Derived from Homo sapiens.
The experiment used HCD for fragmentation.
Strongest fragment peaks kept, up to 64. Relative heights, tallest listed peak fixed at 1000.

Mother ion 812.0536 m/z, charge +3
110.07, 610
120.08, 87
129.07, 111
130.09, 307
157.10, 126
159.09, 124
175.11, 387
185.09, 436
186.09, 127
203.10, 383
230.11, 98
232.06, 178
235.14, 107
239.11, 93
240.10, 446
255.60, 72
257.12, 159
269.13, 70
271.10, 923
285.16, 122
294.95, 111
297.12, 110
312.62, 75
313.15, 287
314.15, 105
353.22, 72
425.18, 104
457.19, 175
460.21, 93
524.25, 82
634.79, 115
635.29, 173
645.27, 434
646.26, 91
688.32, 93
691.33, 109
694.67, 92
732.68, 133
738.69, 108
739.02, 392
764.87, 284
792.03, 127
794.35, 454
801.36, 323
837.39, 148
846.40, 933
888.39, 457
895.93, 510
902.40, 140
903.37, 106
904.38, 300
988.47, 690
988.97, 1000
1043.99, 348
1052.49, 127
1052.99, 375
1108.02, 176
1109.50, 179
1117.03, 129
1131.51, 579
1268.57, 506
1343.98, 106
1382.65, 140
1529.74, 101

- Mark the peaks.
  110.07 = imm. H, 120.08 = imm. F, 157.10 = int. GV, 159.09 = imm. W, 175.11 = a2, 185.09 = b2-H2O, 186.09 = int. QG, 203.10 = b2, 230.11 = int. TQ, 239.11 = int. HT, 257.12 = int. QQ, 271.10 = y2, 285.16 = int. GQV, 313.15 = b3-H2O, 314.15 = int. QQG, 457.19 = y3, 634.79 = y11^2, 635.29 = y11^2 M+1, 645.27 = y5, 691.33 = y12^2, 764.87 = y13^2, 801.36 = y7, 837.39 = b15-NH3^2, 846.40 = y14^2, 895.93 = y15^2, 902.40 = y8, 988.47 = y17^2, 988.97 = y17^2 M+1, 1043.99 = y18-NH3^2, 1052.49 = y18^2, 1108.02 = y19-NH3^2, 1131.51 = y10, 1268.57 = y11

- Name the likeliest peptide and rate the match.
  1. TTQQGQVYFLHTQTGVSTWHD, probability 99%

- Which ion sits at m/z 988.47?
  The signal at m/z 988.47 corresponds to y17^2, namely the last 17 residues (GQVYFLHTQTGVSTWHD), charge 2+.

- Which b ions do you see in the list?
  b2.

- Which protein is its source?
  E3 ubiquitin-protein ligase SMURF2 (SMURF2, Q9HAU4), residues 261 to 281.

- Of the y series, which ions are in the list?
  y2, y3, y5, y7, y8, y10, y11, y12, y13, y14, y15, y17 and y18.